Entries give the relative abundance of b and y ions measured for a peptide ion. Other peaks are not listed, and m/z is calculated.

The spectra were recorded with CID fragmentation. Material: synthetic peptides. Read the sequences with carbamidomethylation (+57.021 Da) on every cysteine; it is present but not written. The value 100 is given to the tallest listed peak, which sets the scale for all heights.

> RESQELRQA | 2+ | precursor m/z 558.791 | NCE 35
m=218.114 h=4 = y2
m=286.151 h=21 = b2
m=308.674 h=2 = y5++
m=372.704 h=9 = y6++
m=373.183 h=9 = b3
m=374.215 h=3 = y3
m=416.220 h=12 = y7++
m=450.238 h=100 = b7++
m=480.741 h=8 = y8++
m=487.299 h=99 = y4
m=501.242 h=12 = b4
m=514.268 h=84 = b8++
m=616.341 h=3 = y5
m=630.284 h=90 = b5
m=743.368 h=35 = b6
m=744.400 h=13 = y6
m=831.432 h=23 = y7
m=899.469 h=5 = b7
m=960.474 h=12 = y8

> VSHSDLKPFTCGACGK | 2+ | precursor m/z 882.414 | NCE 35
m=324.167 h=5 = b3
m=364.165 h=5 = y3
m=411.199 h=3 = b4
m=435.202 h=2 = y4
m=492.223 h=5 = y5
m=499.215 h=1 = y9++
m=526.226 h=20 = b5
m=563.263 h=1 = y10++
m=619.805 h=1 = y11++
m=639.310 h=22 = b6
m=652.254 h=5 = y6
m=700.835 h=3 = b13++
m=720.834 h=4 = y13++
m=753.302 h=7 = y7
m=767.405 h=26 = b7
m=780.850 h=11 = b14++
m=789.364 h=20 = y14++
m=809.361 h=4 = b15++
m=864.457 h=40 = b8
m=900.370 h=1 = y8
m=997.423 h=100 = y9
m=1011.526 h=6 = b9
m=1112.573 h=3 = b10
m=1125.518 h=13 = y10
m=1238.602 h=28 = y11
m=1272.604 h=3 = b11
m=1329.626 h=1 = b12
m=1353.629 h=8 = y12
m=1400.663 h=6 = b13
m=1440.661 h=6 = y13
m=1560.693 h=1 = b14
m=1617.715 h=2 = b15

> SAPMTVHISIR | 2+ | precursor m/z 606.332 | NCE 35
m=175.119 h=1 = y1
m=256.129 h=1 = b3
m=288.203 h=1 = y2
m=313.193 h=1 = y5++
m=375.235 h=4 = y3
m=387.170 h=1 = b4
m=413.251 h=1 = y7++
m=419.218 h=1 = b8++
m=462.734 h=1 = b9++
m=488.217 h=3 = b5
m=488.319 h=3 = y4
m=519.276 h=1 = b10++
m=527.297 h=100 = y9++
m=562.816 h=3 = y10++
m=587.286 h=2 = b6
m=625.378 h=9 = y5
m=724.345 h=5 = b7
m=724.446 h=5 = y6
m=825.494 h=6 = y7
m=837.429 h=3 = b8
m=924.461 h=1 = b9
m=956.535 h=2 = y8
m=1037.545 h=1 = b10
m=1053.587 h=3 = y9

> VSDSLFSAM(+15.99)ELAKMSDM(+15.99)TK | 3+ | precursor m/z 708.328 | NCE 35
m=248.160 h=1 = y2
m=299.131 h=1 = y5++
m=302.135 h=3 = b3
m=389.167 h=3 = b4
m=395.196 h=2 = y3
m=428.699 h=3 = y7++
m=464.217 h=1 = y8++
m=502.251 h=11 = b5
m=597.255 h=4 = y5
m=649.319 h=6 = b6
m=658.798 h=7 = y11++
m=694.317 h=9 = y12++
m=698.345 h=4 = b13++
m=728.295 h=3 = y6
m=737.833 h=36 = y13++
m=763.865 h=1 = b14++
m=807.381 h=4 = b15++
m=807.388 h=4 = b8
m=811.367 h=100 = y14++
m=856.390 h=4 = y7
m=867.909 h=17 = y15++
m=911.425 h=13 = y16++
m=927.427 h=3 = y8
m=938.412 h=2 = b17++
m=954.424 h=2 = b9
m=968.939 h=43 = y17++
m=988.936 h=2 = b18++
m=1012.455 h=19 = y18++
m=1040.511 h=2 = y9
m=1083.466 h=1 = b10
m=1169.554 h=1 = y10
m=1196.550 h=1 = b11
m=1267.588 h=2 = b12
m=1526.723 h=1 = b14
m=1734.811 h=1 = y15

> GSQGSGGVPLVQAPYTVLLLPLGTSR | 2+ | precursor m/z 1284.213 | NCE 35
m=363.199 h=1 = y3
m=417.173 h=1 = b5
m=420.220 h=3 = y4
m=474.194 h=1 = b6
m=531.216 h=1 = b7
m=533.304 h=1 = y5
m=630.284 h=99 = b8
m=630.357 h=99 = y6
m=715.424 h=1 = y13++
m=727.337 h=1 = b9
m=743.441 h=33 = y7
m=814.972 h=1 = y15++
m=840.421 h=3 = b10
m=856.525 h=16 = y8
m=864.506 h=1 = y16++
m=921.048 h=1 = y17++
m=939.489 h=9 = b11
m=969.575 h=34 = y18++
m=969.609 h=34 = y9
m=1019.109 h=2 = y19++
m=1047.620 h=1 = y20++
m=1067.548 h=8 = b12
m=1068.678 h=10 = y10
m=1076.130 h=1 = y21++
m=1119.646 h=1 = y22++
m=1138.585 h=14 = b13
m=1169.725 h=7 = y11
m=1212.187 h=2 = y24++
m=1235.638 h=1 = b14
m=1255.703 h=1 = y25++
m=1332.789 h=1 = y12
m=1398.701 h=2 = b15
m=1429.841 h=59 = y13
m=1499.749 h=2 = b16
m=1500.878 h=35 = y14
m=1598.817 h=8 = b17
m=1628.937 h=33 = y15
m=1711.901 h=6 = b18
m=1728.005 h=13 = y16
m=1824.985 h=12 = b19
m=1841.089 h=1 = y17
m=1938.069 h=100 = b20
m=1938.142 h=100 = y18

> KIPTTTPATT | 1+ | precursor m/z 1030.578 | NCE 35
m=339.239 h=1 = b3
m=389.203 h=15 = y4
m=440.287 h=2 = b4
m=490.251 h=3 = y5
m=541.334 h=2 = b5
m=591.298 h=1 = y6
m=642.382 h=30 = b6
m=692.346 h=1 = y7
m=739.435 h=1 = b7
m=789.399 h=100 = y8
m=810.472 h=9 = b8
m=902.483 h=16 = y9
m=911.520 h=31 = b9

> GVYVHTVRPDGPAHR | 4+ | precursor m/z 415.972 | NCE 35
m=156.593 h=1 = y2++
m=157.097 h=3 = b2
m=175.119 h=1 = y1
m=192.111 h=1 = y3++
m=218.110 h=1 = y6+++
m=240.638 h=1 = y4++
m=250.461 h=1 = y7+++
m=269.148 h=3 = y5++
m=278.648 h=1 = b5++
m=302.495 h=1 = y8+++
m=304.840 h=1 = b8+++
m=312.178 h=1 = y2
m=320.160 h=1 = b3
m=326.662 h=1 = y6++
m=329.171 h=1 = b6++
m=335.518 h=1 = y9+++
m=337.191 h=1 = b9+++
m=369.200 h=1 = y10+++
m=375.188 h=1 = y7++
m=375.533 h=1 = b10+++
m=378.706 h=1 = b7++
m=383.215 h=1 = y3
m=419.229 h=1 = b4
m=426.891 h=1 = b12+++
m=447.909 h=6 = y12+++
m=453.239 h=1 = y8++
m=456.756 h=1 = b8++
m=480.268 h=1 = y4
m=496.257 h=11 = b14+++
m=502.264 h=100 = y13+++
m=502.773 h=100 = y9++
m=505.283 h=1 = b9++
m=535.287 h=1 = y14+++
m=537.289 h=1 = y5
m=553.297 h=2 = y10++
m=556.288 h=1 = b5
m=562.796 h=3 = b10++
m=591.307 h=1 = b11++
m=621.826 h=1 = y11++
m=639.833 h=1 = b12++
m=652.316 h=1 = y6
m=657.336 h=1 = b6
m=671.360 h=1 = y12++
m=675.352 h=1 = b13++
m=749.369 h=1 = y7
m=756.404 h=1 = b7